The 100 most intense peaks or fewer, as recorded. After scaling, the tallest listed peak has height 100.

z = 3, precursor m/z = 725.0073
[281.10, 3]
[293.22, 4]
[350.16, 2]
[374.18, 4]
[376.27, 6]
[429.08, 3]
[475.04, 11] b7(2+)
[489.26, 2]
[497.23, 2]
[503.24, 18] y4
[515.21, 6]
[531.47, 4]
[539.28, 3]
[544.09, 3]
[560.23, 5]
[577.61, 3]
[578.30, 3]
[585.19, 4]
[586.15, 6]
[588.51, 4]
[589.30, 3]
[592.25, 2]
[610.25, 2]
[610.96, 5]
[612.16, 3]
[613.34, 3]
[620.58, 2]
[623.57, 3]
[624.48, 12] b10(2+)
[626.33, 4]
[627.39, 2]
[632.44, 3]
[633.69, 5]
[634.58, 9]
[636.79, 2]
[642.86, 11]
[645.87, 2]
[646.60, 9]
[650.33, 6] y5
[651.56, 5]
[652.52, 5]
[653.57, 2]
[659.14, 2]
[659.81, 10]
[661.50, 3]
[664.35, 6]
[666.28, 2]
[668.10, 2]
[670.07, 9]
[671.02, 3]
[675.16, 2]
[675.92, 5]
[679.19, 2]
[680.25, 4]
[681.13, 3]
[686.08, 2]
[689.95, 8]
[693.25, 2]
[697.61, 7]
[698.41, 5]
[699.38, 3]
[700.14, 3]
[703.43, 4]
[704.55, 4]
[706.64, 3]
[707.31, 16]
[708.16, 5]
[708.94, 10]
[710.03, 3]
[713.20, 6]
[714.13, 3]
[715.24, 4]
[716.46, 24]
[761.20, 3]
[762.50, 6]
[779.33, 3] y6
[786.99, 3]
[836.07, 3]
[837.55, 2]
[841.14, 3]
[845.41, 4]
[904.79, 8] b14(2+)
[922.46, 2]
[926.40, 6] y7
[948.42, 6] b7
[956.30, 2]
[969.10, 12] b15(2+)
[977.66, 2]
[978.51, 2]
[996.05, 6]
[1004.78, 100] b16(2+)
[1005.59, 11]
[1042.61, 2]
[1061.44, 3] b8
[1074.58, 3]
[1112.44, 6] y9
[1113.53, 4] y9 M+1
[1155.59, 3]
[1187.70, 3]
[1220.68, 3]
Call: (tmt)-AGLTM(ox)NDIDAFEFHEAF
P(correct): 99%
Modifications: a TMT 6/10/11-plex tag on the N-terminus and oxidation on M5
Chemical formula: C95[13C]4H142N21[15N]O31S
Theoretical neutral mass: 2172.0037 Da
Precursor error: -1.7 ppm
Explained intensity: 34%
Organism: Rattus norvegicus
Order not shown by the fragments: A1-D7, D9-A10

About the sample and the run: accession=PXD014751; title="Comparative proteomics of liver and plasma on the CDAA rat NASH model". Sample organism: Rattus norvegicus. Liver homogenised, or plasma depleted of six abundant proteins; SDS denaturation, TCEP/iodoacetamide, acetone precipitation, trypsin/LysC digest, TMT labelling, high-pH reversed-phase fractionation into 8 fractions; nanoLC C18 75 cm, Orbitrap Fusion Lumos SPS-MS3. Recorded for this sample: strain: Han Wistar (RjHan:WI); time: 12 weeks on diet; diet: CDAA and CSAA animals mixed in one TMT plex. Digested with trypsin. The fragmentation method was CID, and the measurements were made on Orbitrap Fusion Lumos. Expect fragment mass errors of up to 0.5 m/z.